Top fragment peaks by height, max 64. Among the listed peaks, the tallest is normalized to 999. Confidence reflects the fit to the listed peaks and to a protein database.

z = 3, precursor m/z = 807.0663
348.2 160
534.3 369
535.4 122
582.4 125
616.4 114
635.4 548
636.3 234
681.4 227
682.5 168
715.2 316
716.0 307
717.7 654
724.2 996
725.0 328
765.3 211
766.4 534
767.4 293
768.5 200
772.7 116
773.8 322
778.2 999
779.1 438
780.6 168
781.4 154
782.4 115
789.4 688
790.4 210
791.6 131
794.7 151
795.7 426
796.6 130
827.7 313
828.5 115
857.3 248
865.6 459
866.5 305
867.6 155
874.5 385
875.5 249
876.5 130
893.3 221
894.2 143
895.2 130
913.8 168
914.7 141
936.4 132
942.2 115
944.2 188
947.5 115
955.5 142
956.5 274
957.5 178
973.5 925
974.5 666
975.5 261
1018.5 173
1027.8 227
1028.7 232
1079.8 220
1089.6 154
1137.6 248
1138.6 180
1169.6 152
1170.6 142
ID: MLSNEDAIVPVLSNAVMTWNSK
Estimated probability: 0.90
Modifications: none
Molecular formula: C105H171N27O34S2
Calculated monoisotopic mass: 2418.1923 Da
Error: -6.3 ppm
Backbone bonds with an ion: 10 of 21
Observed mass: 2418.177 Da
Peak identities:
y3	348.2
y4	534.3
y5	635.4
y6	766.4
y8	936.4
y10	1137.6
y13++	724.2
y14++	773.8
b8	874.5
b9	973.5
b11	1169.6
b15++	778.2
b16++	827.7
b17++	893.3
b9-H2O	955.5
b9-NH3	956.5
b19-H2O++	1027.8
y7 or y16++	865.6
y4 isotope	535.4
y5 isotope	636.3
y6 isotope	767.4
b8 isotope	875.5
b9-NH3 isotope	957.5
b9 isotope	974.5
y10 isotope	1138.6
b11 isotope	1170.6

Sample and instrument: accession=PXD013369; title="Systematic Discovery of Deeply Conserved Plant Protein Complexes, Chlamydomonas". Organism(s): Chlamydomonas reinhardtii. Conditions of this sample: run type: fraction series; strain: UTEX 2337 (cell wall-less); material: whole cells; extract: nuclear extract (CelLytic PN kit); method: size exclusion fractionation (BioSep-SEC-s4000), Orbitrap Fusion; fraction: 34. Enzymatic digestion was performed using trypsin. The fragment scans are low resolution (about ±0.5 m/z).